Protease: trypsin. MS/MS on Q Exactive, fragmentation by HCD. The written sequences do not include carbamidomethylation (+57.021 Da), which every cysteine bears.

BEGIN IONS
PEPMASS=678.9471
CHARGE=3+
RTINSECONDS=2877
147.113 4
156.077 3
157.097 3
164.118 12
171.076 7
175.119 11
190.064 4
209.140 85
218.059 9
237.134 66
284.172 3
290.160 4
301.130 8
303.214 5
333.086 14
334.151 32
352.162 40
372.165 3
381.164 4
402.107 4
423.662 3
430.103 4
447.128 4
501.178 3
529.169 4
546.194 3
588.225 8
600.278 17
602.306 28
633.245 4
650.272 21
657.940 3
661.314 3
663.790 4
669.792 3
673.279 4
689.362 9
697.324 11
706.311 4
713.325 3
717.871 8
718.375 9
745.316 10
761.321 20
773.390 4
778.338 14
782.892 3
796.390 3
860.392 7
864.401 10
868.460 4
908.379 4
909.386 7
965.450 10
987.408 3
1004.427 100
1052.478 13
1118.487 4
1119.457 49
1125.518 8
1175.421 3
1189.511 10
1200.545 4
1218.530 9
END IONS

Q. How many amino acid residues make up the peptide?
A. Residue count: 17.

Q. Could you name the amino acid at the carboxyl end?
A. Lysine, written K.

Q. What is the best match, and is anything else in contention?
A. CGDNVYHAEEVSM[Oxidation]ENHK
Chance of being right: 99%
Other candidates: -

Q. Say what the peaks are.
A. 147.113: y1, 190.064: a2, 218.059: b2, 284.172: y2, 333.086: b3, 372.165: y6-H2O²⁺, 381.164: y6²⁺, 423.662: b7²⁺, 430.103: b4-NH3, 447.128: b4, 529.169: b5-NH3, 546.194: b5, 588.225: b10²⁺, 663.790: y11²⁺, 673.279: precursor-NH3³⁺, 697.324: y6-CH4SO, 713.325: y12-CH4SO²⁺, 745.316: y12²⁺, 761.321: y6, 796.390: y7-CH4SO, 860.392: y7, 909.386: y15²⁺, 1118.487: y9, 1125.518: y10-CH4SO, 1175.421: b10, 1189.511: y10